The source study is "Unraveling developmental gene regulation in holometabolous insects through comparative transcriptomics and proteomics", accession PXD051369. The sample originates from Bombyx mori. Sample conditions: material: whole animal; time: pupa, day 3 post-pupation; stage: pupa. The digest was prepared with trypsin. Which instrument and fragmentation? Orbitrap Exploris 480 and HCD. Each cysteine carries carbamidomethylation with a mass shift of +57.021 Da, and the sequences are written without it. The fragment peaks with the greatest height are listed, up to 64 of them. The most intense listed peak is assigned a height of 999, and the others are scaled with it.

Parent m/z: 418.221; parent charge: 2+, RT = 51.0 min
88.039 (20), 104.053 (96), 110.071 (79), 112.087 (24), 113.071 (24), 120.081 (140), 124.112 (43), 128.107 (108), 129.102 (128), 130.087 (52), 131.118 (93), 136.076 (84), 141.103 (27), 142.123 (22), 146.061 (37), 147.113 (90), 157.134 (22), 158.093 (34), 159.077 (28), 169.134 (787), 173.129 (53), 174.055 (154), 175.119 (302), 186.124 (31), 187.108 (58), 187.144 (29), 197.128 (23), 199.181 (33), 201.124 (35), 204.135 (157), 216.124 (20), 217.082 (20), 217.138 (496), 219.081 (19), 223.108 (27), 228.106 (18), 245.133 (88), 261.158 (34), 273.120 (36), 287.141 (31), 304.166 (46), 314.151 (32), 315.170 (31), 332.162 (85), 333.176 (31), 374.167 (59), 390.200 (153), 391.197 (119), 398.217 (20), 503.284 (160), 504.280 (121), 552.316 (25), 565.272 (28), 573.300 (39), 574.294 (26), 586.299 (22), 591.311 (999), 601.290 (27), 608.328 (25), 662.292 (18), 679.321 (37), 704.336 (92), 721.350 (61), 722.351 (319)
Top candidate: LMSLTDR
Estimated probability: 95%
Close rivals: none found
Modified residues: none
Chemical formula: C34H62N10O12S
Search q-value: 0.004
From protein: Endoplasmin-like protein (101743498, H9U396)
Residues: 124-130
Protein's organism: Bombyx mori
Observed mass: 834.427 Da
Order taken from the database: T5-D6
Explained peaks:
imm(D) 88.039
imm(M) 104.053
imm(R-NH3) 112.087
y1-NH3 158.093
int(SL-CO) 173.129
y1 175.119
int(SL) 201.124
int(TD) 217.082
a2 217.138
int(MS) 219.081
b2 245.133
y2-NH3 273.120
a3 304.166
b3-H2O 314.151
b3 332.162
y3-NH3 374.167
y3 391.197
y4 504.280
y5-H2O 573.300
y5 591.311
y6-H2O 704.336
y6 722.351